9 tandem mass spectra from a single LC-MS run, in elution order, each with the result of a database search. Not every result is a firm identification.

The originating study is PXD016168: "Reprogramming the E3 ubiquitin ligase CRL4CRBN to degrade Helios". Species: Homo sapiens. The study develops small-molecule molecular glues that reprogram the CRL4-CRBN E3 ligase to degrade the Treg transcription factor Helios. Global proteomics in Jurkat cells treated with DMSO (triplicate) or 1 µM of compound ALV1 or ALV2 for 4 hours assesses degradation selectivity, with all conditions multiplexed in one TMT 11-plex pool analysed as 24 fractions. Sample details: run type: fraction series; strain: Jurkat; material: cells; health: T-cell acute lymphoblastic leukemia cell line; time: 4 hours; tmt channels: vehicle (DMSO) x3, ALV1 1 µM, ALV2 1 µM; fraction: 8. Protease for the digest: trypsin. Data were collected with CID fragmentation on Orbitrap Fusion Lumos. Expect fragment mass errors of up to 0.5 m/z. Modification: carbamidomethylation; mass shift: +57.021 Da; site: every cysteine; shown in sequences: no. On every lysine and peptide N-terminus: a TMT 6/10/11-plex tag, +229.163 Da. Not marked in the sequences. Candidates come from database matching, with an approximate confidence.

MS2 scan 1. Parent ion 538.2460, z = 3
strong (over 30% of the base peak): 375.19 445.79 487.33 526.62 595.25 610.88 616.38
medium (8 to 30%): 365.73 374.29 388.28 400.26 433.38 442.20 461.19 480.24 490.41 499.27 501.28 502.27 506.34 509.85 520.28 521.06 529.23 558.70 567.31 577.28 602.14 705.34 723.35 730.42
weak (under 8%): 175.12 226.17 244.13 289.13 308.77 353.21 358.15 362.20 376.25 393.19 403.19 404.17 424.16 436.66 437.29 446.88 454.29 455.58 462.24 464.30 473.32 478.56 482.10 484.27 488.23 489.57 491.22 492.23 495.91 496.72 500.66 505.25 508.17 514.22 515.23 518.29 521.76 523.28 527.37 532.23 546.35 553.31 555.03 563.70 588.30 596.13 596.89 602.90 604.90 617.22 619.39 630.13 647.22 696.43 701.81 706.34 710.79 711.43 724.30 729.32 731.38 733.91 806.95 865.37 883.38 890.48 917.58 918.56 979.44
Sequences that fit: {"SAVENCQDSW[Dioxidation]R": "fairly confident"}
Monoisotopic mass: 1611.7150 Da | Error: +0.7 ppm | Protein: 6-phosphogluconate dehydrogenase, decarboxylating (PGD, P52209) | Species: Homo sapiens
Fragment assignments:
y1: 175.12
y5++: 362.20
b5++: 365.73
y2-H2O: 375.19
b2: 388.28
y2: 393.19
y6-H2O++: 433.38
y6++: 442.20
b6++: 445.79
y3: 480.24
b3: 487.33
b3 iso1: 488.23
y7-H2O++: 490.41
y7++: 499.27
b7++: 509.85
y8++: 563.70
b8++: 567.31
y4-H2O: 577.28
y4: 595.25
y4 iso1: 596.13
b9++: 610.88
b4: 616.38
b4 iso1: 617.22
y5-H2O: 705.34
y5: 723.35
y5 iso1: 724.30
b5: 730.42
b5 iso1: 731.38
y6: 883.38
b6: 890.48

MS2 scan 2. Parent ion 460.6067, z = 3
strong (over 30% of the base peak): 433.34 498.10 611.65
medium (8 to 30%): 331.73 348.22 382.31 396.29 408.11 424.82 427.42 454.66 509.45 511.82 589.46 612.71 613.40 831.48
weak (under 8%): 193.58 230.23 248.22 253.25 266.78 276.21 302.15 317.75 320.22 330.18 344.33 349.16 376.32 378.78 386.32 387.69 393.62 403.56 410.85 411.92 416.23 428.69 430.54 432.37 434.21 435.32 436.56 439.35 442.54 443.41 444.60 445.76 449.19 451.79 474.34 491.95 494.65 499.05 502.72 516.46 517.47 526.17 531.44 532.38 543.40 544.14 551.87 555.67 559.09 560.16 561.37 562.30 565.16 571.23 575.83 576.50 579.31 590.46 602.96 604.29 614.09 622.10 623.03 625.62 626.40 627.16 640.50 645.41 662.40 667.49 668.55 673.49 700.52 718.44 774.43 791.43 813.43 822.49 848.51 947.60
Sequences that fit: {"RFEEGVGK": "confident"}
Monoisotopic mass: 1378.7974 Da | Error: +0.6 ppm | Protein: Exocyst complex component 8 (EXOC8, Q8IYI6) | Species: Homo sapiens
Fragment assignments:
b3++: 331.73
y1: 376.32
b4++: 396.29
y2: 433.34
y2 iso1: 434.21
parent-H2O+++: 454.66
b6++: 474.34
y7++: 498.10
y4: 589.46
y4 iso1: 590.46
b3-NH3: 645.41
y5: 718.44
b5-NH3: 831.48
b5: 848.51

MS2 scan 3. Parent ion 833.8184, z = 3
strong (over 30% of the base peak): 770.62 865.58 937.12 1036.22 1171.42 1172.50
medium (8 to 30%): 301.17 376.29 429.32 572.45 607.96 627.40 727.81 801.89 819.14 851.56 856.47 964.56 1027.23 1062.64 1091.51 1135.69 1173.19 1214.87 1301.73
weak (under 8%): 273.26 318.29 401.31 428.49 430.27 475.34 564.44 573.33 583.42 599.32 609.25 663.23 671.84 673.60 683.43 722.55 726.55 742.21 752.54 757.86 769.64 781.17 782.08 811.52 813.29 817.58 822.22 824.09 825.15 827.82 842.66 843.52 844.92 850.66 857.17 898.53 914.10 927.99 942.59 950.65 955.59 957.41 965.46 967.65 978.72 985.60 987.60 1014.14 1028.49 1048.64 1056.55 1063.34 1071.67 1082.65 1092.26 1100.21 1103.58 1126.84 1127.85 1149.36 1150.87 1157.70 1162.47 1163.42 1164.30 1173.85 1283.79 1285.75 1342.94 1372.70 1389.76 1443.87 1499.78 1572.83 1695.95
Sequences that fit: {"AQPTPSSSATQSKPTPVK": "confident"}
Monoisotopic mass: 2498.4313 Da | Error: +0.8 ppm | Protein: WD repeat-containing protein 5 (WDR5, P61964) | Species: Homo sapiens
Fragment assignments:
a1: 273.26
b1: 301.17
y1: 376.29
a2: 401.31
b2: 429.32
b2 iso1: 430.27
y2: 475.34
y6++: 564.44
y3: 572.45
y3 iso1: 573.33
y7++: 607.96
b4: 627.40
y4: 673.60
y9++: 722.55
y17-H2O+++: 727.81
y5-H2O: 752.54
y5: 770.62
y11++: 801.89
b6: 811.52
b13-H2O++: 856.47
b13++: 865.58
b7: 898.53
b14++: 914.10
y14++: 937.12
b15++: 964.56
b8: 985.60
y15++: 987.60
y16-H2O++: 1027.23
y16++: 1036.22
b9: 1056.55
b17++: 1062.64
y17++: 1100.21
y6: 1127.85
b10: 1157.70
y7: 1214.87
b11: 1285.75
y8: 1342.94
b12: 1372.70
y9: 1443.87

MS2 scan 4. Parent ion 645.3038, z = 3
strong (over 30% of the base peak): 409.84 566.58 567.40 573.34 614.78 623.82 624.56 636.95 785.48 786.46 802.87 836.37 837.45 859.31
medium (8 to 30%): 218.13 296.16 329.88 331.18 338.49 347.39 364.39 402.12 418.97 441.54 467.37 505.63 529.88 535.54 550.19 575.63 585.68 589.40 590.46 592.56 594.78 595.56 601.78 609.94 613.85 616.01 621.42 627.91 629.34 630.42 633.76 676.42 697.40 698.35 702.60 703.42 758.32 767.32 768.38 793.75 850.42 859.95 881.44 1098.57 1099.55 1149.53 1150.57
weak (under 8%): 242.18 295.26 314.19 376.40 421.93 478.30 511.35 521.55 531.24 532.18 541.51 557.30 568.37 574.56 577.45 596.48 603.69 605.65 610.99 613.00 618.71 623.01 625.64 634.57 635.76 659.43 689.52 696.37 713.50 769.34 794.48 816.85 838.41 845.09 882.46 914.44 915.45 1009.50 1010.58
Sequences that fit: {"ACQSCPSEPNTAALQA": "fairly confident"}
Monoisotopic mass: 1932.8873 Da | Error: +1.2 ppm | Protein: Importin-4 (IPO4, Q8TEX9) | Species: Homo sapiens
Fragment assignments:
y2: 218.13
y3-NH3: 314.19
y3: 331.18
y4: 402.12
y6-NH3: 557.30
b8-H2O++: 566.58
b8++: 575.63
b3: 589.40
b3 iso1: 590.46
b9-H2O++: 614.78
b9++: 623.82
b4: 676.42
y8: 785.48
b5: 836.37
b5 iso1: 837.45
b14++: 859.31
y9: 914.44
b6-H2O: 915.45
y11: 1098.57
b8: 1149.53

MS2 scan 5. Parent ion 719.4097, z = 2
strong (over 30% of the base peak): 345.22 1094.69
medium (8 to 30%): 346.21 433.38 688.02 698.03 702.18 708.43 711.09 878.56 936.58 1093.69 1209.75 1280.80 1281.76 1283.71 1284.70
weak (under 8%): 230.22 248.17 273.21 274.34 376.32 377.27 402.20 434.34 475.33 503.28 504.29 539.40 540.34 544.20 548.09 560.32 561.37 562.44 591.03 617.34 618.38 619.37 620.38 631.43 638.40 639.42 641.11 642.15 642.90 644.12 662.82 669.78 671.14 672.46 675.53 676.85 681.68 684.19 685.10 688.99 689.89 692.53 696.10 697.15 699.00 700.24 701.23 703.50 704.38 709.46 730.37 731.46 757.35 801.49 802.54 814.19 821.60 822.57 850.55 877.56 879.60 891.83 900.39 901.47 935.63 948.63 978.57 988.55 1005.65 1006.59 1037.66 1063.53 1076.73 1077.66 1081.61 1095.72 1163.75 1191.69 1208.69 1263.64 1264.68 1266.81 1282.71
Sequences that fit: {"N[Deamidated]GTGGLFQGK": "confident"}
Monoisotopic mass: 1436.8029 Da | Error: +1.3 ppm | Protein: Targeting protein for Xklp2 (TPX2, Q9ULW0) | Species: Homo sapiens
Fragment assignments:
b1: 345.22
y1: 376.32
y1 iso1: 377.27
y2: 433.38
b3: 503.28
b3 iso1: 504.29
y3: 561.37
y3 iso1: 562.44
b5: 617.34
y4: 708.43
b6: 730.37
y5: 821.60
b7: 877.56
y6: 878.56
y6 iso1: 879.60
y7: 935.63
b8: 1005.65
y9: 1093.69

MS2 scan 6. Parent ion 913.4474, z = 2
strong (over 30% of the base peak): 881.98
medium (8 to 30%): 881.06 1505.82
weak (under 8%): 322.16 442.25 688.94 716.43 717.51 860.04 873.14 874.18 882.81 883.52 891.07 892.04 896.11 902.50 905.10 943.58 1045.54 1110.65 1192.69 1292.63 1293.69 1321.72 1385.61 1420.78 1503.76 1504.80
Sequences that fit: {"LVNCPETFTPDM[Oxidation]R isolated at M+1": "leaning"}
Fragment assignments:
y2: 322.16
b4: 716.43
b11: 1503.76

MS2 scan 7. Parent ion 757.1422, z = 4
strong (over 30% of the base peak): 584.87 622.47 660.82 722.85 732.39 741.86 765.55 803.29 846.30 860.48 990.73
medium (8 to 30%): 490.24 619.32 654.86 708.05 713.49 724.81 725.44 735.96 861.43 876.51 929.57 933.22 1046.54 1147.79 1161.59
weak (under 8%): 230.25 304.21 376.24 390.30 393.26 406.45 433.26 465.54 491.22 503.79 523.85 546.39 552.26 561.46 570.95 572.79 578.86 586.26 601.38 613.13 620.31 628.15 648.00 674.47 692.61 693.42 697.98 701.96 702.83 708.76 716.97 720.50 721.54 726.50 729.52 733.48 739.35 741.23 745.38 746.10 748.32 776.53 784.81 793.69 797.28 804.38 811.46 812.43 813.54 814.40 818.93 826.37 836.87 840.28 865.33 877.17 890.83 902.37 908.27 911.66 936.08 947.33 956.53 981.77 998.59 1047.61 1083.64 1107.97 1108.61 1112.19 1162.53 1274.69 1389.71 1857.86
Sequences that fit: {"YPALHKPENQDIDWGALEGET[Formyl]R": "fairly confident"}
Monoisotopic mass: 3024.5347 Da | Error: +1.7 ppm | Protein: Plastin-2 (LCP1, P13796) | Species: Homo sapiens
Fragment assignments:
y2: 304.21
b1: 393.26
b5++: 406.45
y3: 433.26
y4: 490.24
y4 iso1: 491.22
y9++: 523.85
b6++ or b11+++: 584.87
y5: 619.32
y5 iso1: 620.31
b12+++: 622.47
b13-H2O+++: 654.86
b13+++: 660.82
b4: 674.47
b8++: 697.98
b14+++: 722.85
y6: 732.39
y6 iso1: 733.48
b15-H2O+++: 735.96
b15+++: 741.86
b16+++: 765.55
y7 or b17+++: 803.29
b5: 811.46
b10++: 818.93
y20+++ or b18+++: 846.30
y8: 860.48
y8 iso1: 861.43
b11++: 876.51
y16++: 929.57
b12++: 933.22
b13++: 990.73
y9: 1046.54
y9 iso1: 1047.61
b14++: 1083.64
b15++: 1112.19
b16++: 1147.79
y10: 1161.59
y10 iso1: 1162.53
y11: 1274.69
y12: 1389.71
y16: 1857.86

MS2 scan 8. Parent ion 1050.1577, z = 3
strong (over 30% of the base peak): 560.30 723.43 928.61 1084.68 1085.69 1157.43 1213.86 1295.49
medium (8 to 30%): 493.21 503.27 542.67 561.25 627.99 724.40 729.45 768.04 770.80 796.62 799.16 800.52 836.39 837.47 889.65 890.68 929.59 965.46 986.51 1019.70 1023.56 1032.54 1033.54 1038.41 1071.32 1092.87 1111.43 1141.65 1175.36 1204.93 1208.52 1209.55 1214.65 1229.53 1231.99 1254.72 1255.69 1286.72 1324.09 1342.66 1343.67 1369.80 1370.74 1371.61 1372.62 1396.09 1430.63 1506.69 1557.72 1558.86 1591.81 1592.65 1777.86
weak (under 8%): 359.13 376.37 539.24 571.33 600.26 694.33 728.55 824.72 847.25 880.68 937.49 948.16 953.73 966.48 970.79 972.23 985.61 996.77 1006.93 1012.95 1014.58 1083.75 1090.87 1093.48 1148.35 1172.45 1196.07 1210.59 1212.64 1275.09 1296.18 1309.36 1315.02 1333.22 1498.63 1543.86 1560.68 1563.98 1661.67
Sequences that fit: {"AALDEAQGVGLDSTGYYDQEIYGGSD[Dehydrated]SR": "tentative", "AALDEAQGVGLDSTGYYDQEIYGGSDS[Dehydrated]R": "doubtful", "AALDEAQGVGLDSTGYYDQEIYGGS[Dehydrated]DSR": "doubtful"}
The peaks do not settle the modification site.
Protein: Splicing factor 3B subunit 1 (SF3B1, O75533) | Species: Homo sapiens
Fragment assignments for the leading candidate:
y3: 359.13
y5: 503.27
y6: 560.30
y6 iso1: 561.25
y7: 723.43
y7 iso1: 724.40
b5: 729.45
y13++: 768.04
y14++: 796.62
b15-H2O++: 799.16
b6: 800.52
y8: 836.39
y8 iso1: 837.47
b16-H2O++: 880.68
b16++: 889.65
b7: 928.61
b7 iso1: 929.59
y17++: 948.16
y9: 965.46
y9 iso1: 966.48
b8: 985.61
b18-H2O++: 1019.70
b19-H2O++: 1083.75
b9: 1084.68
b9 iso1: 1085.69
b19++: 1092.87
y10: 1093.48
y21++: 1111.43
b10: 1141.65
b20++: 1157.43
y22++: 1175.36
y11: 1208.52
y11 iso1: 1209.55
b21++: 1213.86
b11: 1254.72
y24++: 1275.09
b22++: 1295.49
b12: 1369.80
b12 iso1: 1370.74
y12: 1371.61
y12 iso1: 1372.62
b14: 1557.72
b14 iso1: 1558.86
y14: 1591.81
y14 iso1: 1592.65
b16: 1777.86

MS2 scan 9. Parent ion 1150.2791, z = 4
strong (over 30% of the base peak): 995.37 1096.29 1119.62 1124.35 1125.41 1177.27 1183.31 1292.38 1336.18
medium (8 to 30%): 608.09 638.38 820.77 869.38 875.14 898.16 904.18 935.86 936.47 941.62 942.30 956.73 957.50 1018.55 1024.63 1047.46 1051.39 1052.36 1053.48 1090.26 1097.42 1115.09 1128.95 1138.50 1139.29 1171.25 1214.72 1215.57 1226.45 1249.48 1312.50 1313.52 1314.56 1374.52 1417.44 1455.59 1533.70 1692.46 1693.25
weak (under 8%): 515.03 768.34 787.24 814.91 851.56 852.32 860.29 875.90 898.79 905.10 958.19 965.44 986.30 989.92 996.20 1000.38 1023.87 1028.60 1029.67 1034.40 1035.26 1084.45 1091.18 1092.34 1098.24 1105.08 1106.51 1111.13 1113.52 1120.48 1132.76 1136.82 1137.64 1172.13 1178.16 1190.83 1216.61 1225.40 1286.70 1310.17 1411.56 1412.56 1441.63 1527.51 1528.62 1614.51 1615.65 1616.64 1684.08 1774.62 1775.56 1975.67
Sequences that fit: {"SLLQENNWPPHRPIPEYGTYSLCSSQSSSPTEMDENES isolated at M+2": "fairly confident"}
Monoisotopic mass: 4595.0696 Da | Protein: TRAF-interacting protein with FHA domain-containing protein A (TIFA, Q96CG3) | Species: Homo sapiens
Fragment assignments:
b8++: 608.09
b19+++: 820.77
b12++: 851.56
b20+++: 875.14
b21+++: 904.18
b22+++: 941.62
b14++: 956.73
b7: 1028.60
y9-NH3: 1034.40
y9: 1051.39
y9 iso1: 1052.36
y10: 1138.50
b8: 1214.72
y11: 1225.40
y12: 1312.50
y14: 1527.51
y14 iso1: 1528.62
y15: 1614.51
y15 iso1: 1615.65
y16: 1774.62
y16 iso1: 1775.56